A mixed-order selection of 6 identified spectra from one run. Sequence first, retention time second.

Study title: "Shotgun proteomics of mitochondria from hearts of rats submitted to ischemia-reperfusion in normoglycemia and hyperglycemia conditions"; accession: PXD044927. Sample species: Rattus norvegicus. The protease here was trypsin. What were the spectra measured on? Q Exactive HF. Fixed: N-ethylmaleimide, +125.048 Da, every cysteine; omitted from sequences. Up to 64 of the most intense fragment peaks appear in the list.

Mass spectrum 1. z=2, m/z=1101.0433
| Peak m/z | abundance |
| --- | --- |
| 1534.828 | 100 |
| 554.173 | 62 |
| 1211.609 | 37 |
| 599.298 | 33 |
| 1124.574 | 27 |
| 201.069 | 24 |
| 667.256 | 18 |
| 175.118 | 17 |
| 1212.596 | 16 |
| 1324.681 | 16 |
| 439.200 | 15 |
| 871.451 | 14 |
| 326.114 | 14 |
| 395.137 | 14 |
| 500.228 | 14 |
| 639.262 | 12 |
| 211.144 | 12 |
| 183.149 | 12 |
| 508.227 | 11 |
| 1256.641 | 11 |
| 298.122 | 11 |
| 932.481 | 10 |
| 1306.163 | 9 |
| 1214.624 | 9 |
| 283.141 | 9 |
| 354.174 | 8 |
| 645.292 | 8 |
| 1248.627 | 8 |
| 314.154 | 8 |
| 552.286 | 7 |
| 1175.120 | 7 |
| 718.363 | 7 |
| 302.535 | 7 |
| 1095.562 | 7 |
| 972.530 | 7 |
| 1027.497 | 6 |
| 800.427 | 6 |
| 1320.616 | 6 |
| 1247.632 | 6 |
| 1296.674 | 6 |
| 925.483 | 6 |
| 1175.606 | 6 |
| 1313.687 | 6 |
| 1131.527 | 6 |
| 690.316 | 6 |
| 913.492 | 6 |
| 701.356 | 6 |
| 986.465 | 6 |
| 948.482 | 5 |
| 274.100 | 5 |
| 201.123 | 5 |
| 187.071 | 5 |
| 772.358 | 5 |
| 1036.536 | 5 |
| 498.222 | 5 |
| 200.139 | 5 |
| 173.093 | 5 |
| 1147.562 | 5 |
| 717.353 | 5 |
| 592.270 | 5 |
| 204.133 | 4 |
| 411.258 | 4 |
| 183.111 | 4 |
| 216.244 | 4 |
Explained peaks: 175.118 [y1] | 500.228 [y3] | 599.298 [y4] | 1124.574 [y9] | 1211.609 [y10] | 1324.681 [y11] | 1534.828 [y13] | 326.114 [b2] | 554.173 [b3] | 667.256 [b4] | 201.069 [a1] | 298.122 [a2] | 639.262 [a4] | 183.111 [internal LS-H2O] | 183.149 [internal LP-CO] | 201.123 [internal LS] | 211.144 [internal LP] | 411.258 [internal PLLS] | 439.200 [internal PCL] | 552.286 [internal CLPL]
Candidates:
1. CPCLPLLSPSLLDVPCR | firm, 99%
RT (min): 89.8

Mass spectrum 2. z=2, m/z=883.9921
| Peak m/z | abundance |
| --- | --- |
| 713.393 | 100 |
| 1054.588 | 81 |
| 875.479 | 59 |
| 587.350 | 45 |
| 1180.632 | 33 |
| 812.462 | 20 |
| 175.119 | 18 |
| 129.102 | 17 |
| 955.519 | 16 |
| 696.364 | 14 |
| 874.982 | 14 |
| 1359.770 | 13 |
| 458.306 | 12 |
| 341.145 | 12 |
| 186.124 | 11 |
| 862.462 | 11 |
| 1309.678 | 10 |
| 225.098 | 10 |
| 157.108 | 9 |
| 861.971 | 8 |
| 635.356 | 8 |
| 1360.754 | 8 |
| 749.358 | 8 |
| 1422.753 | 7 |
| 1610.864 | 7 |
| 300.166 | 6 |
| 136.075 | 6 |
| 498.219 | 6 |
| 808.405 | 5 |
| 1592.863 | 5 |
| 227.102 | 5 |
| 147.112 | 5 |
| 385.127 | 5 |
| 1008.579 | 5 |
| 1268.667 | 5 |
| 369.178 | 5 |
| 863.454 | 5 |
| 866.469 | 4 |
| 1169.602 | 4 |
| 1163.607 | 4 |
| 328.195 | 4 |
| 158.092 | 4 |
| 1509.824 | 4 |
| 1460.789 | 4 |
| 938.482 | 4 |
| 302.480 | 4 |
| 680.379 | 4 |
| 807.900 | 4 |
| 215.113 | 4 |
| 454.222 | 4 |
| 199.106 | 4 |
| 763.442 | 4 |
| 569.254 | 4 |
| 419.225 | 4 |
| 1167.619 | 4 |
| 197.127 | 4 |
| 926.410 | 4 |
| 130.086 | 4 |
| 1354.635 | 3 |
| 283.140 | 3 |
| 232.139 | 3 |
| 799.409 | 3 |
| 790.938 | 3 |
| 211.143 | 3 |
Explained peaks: 175.119 [y1] | 232.139 [y2] | 458.306 [y4] | 587.350 [y5] | 955.519 [y9] | 1054.588 [y10] | 1169.602 [y11] | 1268.667 [y12] | 1509.824 [y15] | 1610.864 [y16] | 713.393 [b7] | 812.462 [b8] | 1008.579 [b10] | 1180.632 [b12] | 1309.678 [b13] | 1422.753 [b14] | 1592.863 [b16] | 157.108 [y1-H2O] | 158.092 [y1-NH3] | 215.113 [y2-NH3] | 328.195 [y3-NH3] | 938.482 [y9-NH3] | 696.364 [b7-NH3] | 1163.607 [b12-NH3] | 874.982 [parent-H2O^2] | 875.479 [parent-NH3^2] | 197.127 [internal VP] | 369.178 [internal PVGD] | 498.219 [internal PVGDE]
Candidates:
1. RTGAIVDVPVGDELLGR | firm, 99%
RT (min): 63.2

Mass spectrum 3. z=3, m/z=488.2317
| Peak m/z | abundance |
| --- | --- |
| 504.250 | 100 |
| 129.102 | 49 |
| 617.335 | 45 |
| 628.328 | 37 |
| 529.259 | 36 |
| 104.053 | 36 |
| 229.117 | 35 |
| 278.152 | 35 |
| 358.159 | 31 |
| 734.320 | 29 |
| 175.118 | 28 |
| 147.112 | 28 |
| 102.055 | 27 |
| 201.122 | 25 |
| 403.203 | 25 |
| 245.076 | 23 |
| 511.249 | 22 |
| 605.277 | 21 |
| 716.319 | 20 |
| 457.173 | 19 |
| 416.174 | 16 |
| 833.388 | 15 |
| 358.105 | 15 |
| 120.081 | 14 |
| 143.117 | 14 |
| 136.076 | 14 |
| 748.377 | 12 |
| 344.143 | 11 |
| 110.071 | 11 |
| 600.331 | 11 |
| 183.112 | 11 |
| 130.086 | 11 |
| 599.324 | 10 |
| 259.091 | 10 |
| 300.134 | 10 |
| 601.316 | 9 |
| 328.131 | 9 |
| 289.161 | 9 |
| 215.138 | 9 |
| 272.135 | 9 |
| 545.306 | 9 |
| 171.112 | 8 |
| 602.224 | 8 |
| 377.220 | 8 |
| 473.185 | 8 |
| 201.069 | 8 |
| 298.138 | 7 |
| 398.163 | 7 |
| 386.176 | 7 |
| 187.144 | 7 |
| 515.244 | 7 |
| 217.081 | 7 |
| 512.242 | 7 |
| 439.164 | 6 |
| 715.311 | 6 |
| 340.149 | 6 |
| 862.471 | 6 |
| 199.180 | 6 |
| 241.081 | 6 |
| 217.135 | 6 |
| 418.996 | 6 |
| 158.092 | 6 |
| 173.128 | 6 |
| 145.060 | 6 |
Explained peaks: 175.118 [y1] | 289.161 [y2] | 403.203 [y3] | 504.250 [y4] | 617.335 [y5] | 748.377 [y6] | 229.117 [b2] | 358.159 [b3] | 715.311 [b6] | 158.092 [y1-NH3] | 272.135 [y2-NH3] | 386.176 [y3-NH3] | 599.324 [y5-H2O] | 340.149 [b3-H2O] | 201.122 [a2] | 344.143 [internal DEV] | 473.185 [internal DEVE] | 102.055 [Imm-E] | 104.053 [Imm-M]
Candidates:
1. IDEVEEMLTNNR | firm, 99%
Looks chimeric with: DGDKLVVECVMK (3+), giving 147.112 [y1] | 278.152 [y2] | 377.220 [y3] | 416.174 [b4] | 529.259 [b5] | 605.277 [y4] | 628.328 [b6] | 734.320 [y5] | 833.388 [y6]
RT (min): 58.5

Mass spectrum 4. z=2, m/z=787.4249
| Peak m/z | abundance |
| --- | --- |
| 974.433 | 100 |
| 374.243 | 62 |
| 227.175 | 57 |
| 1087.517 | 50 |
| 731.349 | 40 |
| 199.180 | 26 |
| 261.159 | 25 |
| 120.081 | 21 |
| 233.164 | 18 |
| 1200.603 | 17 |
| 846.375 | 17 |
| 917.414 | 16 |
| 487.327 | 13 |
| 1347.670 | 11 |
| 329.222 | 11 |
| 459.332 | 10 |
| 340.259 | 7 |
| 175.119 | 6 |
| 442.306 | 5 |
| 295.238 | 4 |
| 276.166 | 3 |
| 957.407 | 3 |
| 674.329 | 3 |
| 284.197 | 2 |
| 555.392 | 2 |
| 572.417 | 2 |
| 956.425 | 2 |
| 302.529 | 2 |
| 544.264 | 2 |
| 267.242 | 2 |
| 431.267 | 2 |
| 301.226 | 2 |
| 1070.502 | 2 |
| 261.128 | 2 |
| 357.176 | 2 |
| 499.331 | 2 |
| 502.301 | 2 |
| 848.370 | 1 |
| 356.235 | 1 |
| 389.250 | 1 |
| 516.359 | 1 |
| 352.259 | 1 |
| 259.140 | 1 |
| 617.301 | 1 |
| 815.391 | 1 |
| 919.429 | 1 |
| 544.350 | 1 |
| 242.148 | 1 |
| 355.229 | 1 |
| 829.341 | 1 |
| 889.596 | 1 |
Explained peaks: 175.119 [y1] | 276.166 [y2] | 389.250 [y3] | 617.301 [y4] | 674.329 [y5] | 731.349 [y6] | 846.375 [y7] | 917.414 [y8] | 974.433 [y9] | 1087.517 [y10] | 544.264 [y10^2] | 1200.603 [y11] | 1347.670 [y12] | 227.175 [b2] | 374.243 [b3] | 487.327 [b4] | 259.140 [y2-NH3] | 956.425 [y9-H2O] | 957.407 [y9-NH3] | 356.235 [b3-H2O] | 199.180 [a2] | 459.332 [a4] | 233.164 [internal LF-CO] | 242.148 [internal LGA] | 261.159 [internal LF] | 284.197 [internal LLG] | 357.176 [internal LGAD] | 431.267 [internal FLLG] | 120.081 [Imm-F]
Candidates:
1. LLFLLGADGGCITR | firm, 99%
RT (min): 83.9

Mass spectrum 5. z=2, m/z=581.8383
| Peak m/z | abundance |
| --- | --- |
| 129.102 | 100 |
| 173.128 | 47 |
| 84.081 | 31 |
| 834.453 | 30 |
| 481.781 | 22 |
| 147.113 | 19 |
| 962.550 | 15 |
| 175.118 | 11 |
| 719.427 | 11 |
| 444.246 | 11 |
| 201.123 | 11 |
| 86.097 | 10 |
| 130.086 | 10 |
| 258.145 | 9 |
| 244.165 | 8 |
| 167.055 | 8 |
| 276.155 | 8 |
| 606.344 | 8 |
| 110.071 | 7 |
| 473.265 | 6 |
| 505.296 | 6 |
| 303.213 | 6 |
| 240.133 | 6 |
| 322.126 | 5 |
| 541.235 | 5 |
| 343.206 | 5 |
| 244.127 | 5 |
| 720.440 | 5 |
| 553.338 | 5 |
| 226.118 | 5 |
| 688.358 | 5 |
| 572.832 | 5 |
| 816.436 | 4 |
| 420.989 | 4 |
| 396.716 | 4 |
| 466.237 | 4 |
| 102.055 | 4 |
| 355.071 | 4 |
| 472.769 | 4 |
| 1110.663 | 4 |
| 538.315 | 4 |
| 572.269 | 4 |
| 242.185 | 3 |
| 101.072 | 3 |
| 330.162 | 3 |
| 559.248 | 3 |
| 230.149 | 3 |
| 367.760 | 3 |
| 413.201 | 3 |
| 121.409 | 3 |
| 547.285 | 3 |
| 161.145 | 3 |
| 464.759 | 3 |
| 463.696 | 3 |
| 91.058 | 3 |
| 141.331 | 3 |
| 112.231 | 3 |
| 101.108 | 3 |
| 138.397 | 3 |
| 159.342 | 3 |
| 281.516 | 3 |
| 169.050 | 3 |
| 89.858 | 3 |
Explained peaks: 147.113 [y1] | 276.155 [y2] | 505.296 [y4] | 606.344 [y5] | 719.427 [y6] | 834.453 [y7] | 962.550 [y8] | 481.781 [y8^2] | 538.315 [y9^2] | 201.123 [b2] | 444.246 [b4] | 129.102 [y1-H2O] | 130.086 [y1-NH3] | 258.145 [y2-H2O] | 816.436 [y7-H2O] | 472.769 [y8-H2O^2] | 473.265 [y8-NH3^2] | 173.128 [a2] | 572.832 [parent-H2O^2] | 230.149 [internal TK] | 242.185 [internal LK] | 244.127 [internal KD] | 330.162 [internal DIT] | 84.081 [Imm-K-NH3] | 86.097 [Imm-L/I] | 101.108 [Imm-K] | 102.055 [Imm-E]
Candidates:
1. SLKDITTKEK | firm, 99%
RT (min): 10.4

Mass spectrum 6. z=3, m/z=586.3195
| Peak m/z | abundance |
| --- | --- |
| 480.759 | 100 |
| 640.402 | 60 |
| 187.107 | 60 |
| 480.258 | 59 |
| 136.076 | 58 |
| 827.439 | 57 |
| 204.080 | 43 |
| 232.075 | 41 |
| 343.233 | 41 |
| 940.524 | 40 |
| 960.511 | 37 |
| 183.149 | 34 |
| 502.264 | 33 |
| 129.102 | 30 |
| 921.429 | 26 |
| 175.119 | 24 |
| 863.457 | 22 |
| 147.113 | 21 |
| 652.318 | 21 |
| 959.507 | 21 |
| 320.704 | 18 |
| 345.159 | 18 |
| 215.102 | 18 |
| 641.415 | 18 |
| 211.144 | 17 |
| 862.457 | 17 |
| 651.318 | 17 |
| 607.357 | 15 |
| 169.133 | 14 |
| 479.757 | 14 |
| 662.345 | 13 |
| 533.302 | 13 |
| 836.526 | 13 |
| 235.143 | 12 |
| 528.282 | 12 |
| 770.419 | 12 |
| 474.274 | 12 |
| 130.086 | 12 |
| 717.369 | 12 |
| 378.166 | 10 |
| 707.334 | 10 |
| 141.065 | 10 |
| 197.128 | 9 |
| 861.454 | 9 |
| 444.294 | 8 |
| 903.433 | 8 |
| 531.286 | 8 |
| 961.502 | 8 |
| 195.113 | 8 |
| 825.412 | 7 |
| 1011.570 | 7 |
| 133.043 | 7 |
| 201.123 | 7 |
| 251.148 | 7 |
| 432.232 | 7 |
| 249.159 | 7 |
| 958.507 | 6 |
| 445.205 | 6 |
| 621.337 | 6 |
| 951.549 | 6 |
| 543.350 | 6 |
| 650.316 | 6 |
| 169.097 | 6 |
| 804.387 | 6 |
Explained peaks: 147.113 [y1] | 343.233 [y3] | 543.350 [y5] | 640.402 [y6] | 320.704 [y6^2] | 836.526 [y8] | 951.549 [y9] | 215.102 [b2] | 378.166 [b3] | 921.429 [b8] | 651.318 [b12^2] | 129.102 [y1-H2O] | 130.086 [y1-NH3] | 187.107 [a2] | 445.205 [internal NSKD] | 136.076 [Imm-Y]
Candidates:
1. DVYVNSKDPVPSLPVK | firm, 99%
RT (min): 52.8